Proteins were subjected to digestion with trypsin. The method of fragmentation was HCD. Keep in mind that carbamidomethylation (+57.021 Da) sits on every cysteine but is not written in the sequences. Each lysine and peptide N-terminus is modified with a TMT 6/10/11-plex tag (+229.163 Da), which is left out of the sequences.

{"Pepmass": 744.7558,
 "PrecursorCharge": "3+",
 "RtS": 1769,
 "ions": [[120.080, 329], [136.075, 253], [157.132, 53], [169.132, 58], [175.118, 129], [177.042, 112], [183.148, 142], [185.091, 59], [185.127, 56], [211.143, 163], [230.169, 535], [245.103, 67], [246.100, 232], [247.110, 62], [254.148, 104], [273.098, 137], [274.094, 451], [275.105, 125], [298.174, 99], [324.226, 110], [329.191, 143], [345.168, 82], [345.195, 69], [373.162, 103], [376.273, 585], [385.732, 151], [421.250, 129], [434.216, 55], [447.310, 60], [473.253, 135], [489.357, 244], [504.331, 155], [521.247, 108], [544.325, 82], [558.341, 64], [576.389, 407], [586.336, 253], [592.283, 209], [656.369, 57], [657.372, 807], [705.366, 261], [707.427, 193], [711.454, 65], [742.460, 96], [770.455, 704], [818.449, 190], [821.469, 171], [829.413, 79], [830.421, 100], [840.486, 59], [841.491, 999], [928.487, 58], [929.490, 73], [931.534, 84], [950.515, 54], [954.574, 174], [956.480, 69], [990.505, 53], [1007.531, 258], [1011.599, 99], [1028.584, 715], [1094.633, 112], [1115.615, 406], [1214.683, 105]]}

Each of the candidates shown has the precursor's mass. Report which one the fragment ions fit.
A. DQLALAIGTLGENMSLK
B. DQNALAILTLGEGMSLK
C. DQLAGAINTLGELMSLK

A, i.e. DQLALAIGTLGENMSLK. b and y ions matched in the spectrum: 15 for A, 7 for B and 8 for C.

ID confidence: very strong, 99%
Peaks accounted for: 157.132 int(LA-CO), 185.127 int(LA), 230.169 tag ion, 345.195 b1, 376.273 y1, 473.253 b2, 489.357 y2, 558.341 a3, 576.389 y3, 586.336 b3, 657.372 b4, 707.427 y4, 742.460 a5, 770.455 b5, 821.469 y5, 841.491 b6, 950.515 y6, 954.574 b7, 990.505 y7-NH3, 1007.531 y7, 1011.599 b8, 1094.633 b9-H2O